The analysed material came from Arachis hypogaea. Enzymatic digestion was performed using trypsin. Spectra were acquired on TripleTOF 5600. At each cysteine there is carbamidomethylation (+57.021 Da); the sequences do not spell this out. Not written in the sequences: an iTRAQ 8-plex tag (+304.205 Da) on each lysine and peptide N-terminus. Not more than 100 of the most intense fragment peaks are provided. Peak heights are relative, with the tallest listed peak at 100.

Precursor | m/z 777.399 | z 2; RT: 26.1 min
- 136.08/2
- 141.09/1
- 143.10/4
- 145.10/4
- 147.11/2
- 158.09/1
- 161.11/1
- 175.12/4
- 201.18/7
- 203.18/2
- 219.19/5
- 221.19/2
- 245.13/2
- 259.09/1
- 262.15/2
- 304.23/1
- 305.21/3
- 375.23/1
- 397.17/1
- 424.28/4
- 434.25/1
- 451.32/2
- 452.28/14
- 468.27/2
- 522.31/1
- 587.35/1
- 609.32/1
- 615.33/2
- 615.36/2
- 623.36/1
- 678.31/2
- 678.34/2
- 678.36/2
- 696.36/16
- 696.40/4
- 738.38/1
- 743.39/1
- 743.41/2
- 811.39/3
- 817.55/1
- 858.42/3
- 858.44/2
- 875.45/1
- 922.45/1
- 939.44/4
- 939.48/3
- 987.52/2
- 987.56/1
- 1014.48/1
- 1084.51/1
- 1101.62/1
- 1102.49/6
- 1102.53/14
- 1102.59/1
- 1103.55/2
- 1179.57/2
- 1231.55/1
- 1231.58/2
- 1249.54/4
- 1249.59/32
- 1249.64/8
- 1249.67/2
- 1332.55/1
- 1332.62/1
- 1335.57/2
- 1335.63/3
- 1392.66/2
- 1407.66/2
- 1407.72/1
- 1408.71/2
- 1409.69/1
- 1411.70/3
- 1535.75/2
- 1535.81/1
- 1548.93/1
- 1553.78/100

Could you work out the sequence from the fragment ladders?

Neutral precursor mass: 1552.783 Da, from m/z 777.399 at charge 2+.

Beginning at water plus a proton (19.018), read the y ions from the C-terminus:
y1 175.12: +156.10 = R
y2 262.15: +87.03 = S
y ion 696.36: +434.21 = a stretch that the mass alone does not identify
y ion 811.39: +115.03 = D
y ion 939.44: +128.05 = Q
Difference between MH+ and the last y ion: 614.35 = a mass that would fit F + Y, after taking off the terminal +304.21

Reading from the N-terminal end, the b series starts at a proton (1.007):
b1 452.28: +451.27 = F with the terminal +304.21
b2 615.36: +163.08 = Y
b3 743.41: +128.05 = Q
b4 858.42: +115.01 = D

Result: FYQD{434.21}SR, incomplete where a mass is shown.

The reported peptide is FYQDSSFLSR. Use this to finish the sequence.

434.21 Da is SSFL, whose residues add up to 434.217.
The peptide's calculated mass is 1552.783 Da.

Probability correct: 99%
Peak identities: {"136.08": "immonium Y", "158.09": "y1-NH3", "175.12": "y1", "245.13": "y2-NH3", "262.15": "y2", "305.21": "tag ion", "424.28": "a1", "452.28": "b1", "587.35": "a2", "615.36": "b2", "678.36": "y6-H2O", "696.36": "y6", "743.41": "b3", "811.39": "y7", "858.42": "b4", "939.44": "y8", "1014.48": "b6-H2O", "1084.51": "y9-H2O", "1102.53": "y9", "1179.57": "b7", "1553.78": "precursor"}